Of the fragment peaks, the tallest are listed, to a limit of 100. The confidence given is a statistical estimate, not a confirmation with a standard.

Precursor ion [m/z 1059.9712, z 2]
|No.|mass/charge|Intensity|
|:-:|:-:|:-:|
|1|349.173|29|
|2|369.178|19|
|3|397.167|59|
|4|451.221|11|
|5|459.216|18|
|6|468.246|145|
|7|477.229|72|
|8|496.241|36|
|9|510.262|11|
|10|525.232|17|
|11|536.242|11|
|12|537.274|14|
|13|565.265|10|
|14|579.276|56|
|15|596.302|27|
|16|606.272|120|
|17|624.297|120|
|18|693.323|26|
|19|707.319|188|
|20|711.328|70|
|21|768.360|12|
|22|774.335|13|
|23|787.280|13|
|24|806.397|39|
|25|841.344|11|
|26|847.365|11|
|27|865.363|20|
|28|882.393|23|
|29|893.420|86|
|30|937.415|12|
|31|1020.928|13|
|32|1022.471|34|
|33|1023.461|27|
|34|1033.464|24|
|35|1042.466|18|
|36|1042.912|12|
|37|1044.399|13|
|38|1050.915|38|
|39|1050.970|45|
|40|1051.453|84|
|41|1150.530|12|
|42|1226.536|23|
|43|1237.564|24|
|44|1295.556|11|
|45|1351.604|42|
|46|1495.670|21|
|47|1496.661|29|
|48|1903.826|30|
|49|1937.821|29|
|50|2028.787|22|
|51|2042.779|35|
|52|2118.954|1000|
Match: VDN(-nh3)ALQSGNSQESVTEQDSK (65%); VDNALQ(-nh3)SGNSQESVTEQDSK (5%); none of these (30%)
Peak annotations for the first candidate: {"349.173": "y3+", "477.229": "y4+", "606.272": "y5+", "707.319": "y6+", "806.397": "y7+", "893.420": "y8+", "1022.471": "y9+", "1150.530": "y10+", "1237.564": "y11+", "1351.604": "y12+", "1495.670": "y14+", "496.241": "b5+", "624.297": "b6+", "711.328": "b7+", "768.360": "b8+", "882.393": "b9+", "1226.536": "b12+", "459.216": "y4-H2O+", "693.323": "b7-H2O+", "865.363": "b9-NH3+", "1295.556": "b13-H2O+", "1496.661": "b15-NH3+", "468.246": "a5+", "596.302": "a6+", "1050.970": "parent-H2O++", "1051.453": "parent-NH3++", "2118.954": "parent+"}

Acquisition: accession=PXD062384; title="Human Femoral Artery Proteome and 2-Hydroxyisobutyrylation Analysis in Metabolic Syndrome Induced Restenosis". Sample species: Homo sapiens. Cleaved with trypsin. The mass spectrometer was timsTOF Pro. The software merged each recognised isotope cluster into one peak at charge 1.